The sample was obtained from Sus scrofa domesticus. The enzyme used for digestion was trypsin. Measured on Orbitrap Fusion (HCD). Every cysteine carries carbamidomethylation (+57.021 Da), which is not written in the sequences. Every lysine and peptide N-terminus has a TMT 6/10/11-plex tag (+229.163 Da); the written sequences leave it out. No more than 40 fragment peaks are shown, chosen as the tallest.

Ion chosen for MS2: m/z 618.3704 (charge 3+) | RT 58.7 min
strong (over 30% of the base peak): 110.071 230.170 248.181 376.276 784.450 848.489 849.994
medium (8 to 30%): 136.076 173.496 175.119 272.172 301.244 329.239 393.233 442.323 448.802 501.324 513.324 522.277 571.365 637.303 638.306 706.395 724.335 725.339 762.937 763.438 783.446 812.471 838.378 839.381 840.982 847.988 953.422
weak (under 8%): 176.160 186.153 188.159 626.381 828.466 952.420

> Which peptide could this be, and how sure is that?
VLEQEEYKK
Posterior probability: 0.99

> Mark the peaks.
cleaved tag = 230.170; y1 = 376.276; b1 = 329.239; a1 = 301.244; y8^2+ iso1 = 763.438; y8^2+ = 762.937; b3 = 571.365; Imm-Y = 136.076; b2 = 442.323; y7^2+ = 706.395; y4^2+ = 513.324; y3^2+ = 448.802; b5 = 828.466

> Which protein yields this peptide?
Myosin-4 (MYH4, Q9TV62), residues 498 to 506; number of other genes with the same peptide: 33.

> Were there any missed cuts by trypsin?
Cleavage was missed after K8, for a total of 1.

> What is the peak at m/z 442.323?
The ion observed at m/z 442.323 is b2. It represents the first 2 residues (VL), charge 1+.